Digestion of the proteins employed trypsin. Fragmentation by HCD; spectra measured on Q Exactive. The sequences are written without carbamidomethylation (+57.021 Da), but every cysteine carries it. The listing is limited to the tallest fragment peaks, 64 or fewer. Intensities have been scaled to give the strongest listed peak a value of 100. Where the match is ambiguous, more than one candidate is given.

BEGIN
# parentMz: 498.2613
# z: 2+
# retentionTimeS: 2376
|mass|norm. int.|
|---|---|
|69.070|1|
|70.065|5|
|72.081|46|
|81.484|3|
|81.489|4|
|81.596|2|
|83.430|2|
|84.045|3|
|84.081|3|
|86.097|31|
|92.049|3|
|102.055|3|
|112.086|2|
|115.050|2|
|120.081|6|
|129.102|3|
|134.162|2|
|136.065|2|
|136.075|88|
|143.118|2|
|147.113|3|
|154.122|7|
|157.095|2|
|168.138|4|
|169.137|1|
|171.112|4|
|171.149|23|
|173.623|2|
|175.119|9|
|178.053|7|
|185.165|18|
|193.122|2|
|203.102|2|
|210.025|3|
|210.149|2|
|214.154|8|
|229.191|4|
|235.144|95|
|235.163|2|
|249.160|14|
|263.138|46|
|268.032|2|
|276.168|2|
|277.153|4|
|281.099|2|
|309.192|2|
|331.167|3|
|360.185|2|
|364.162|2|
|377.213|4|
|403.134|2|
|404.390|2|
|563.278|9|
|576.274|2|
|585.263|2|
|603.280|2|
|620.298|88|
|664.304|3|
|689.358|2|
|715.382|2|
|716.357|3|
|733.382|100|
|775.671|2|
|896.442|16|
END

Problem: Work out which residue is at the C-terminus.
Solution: R = arginine.

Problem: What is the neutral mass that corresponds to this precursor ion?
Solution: Taking the proton mass 1.00728 off the m/z and then multiplying by 2 gives 994.508 Da.

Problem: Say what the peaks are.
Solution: 72.081 immonium V, 84.045 immonium E-H2O, 86.097 immonium L/I, 102.055 immonium E, 112.086 immonium R-NH3, 115.050 internal GG, 136.075 immonium Y, 143.118 internal LG-CO, 171.112 internal LG, 175.119 y1+, 203.102 internal TT, 235.144 a2+, 249.160 internal YL-CO, 263.138 b2+, 276.168 y2+, 277.153 internal YL, 360.185 y3-NH3+, 377.213 y3+, 563.278 y5+, 620.298 y6+, 716.357 y7-NH3+, 733.382 y7+, 896.442 y8+

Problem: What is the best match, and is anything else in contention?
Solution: VYLGGETTR (prob. 0.99)

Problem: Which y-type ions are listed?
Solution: y1, y2, y3, y5, y6, y7 and y8.

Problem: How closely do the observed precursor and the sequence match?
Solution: The calculated m/z is 498.2615, so the error is -0.3 ppm.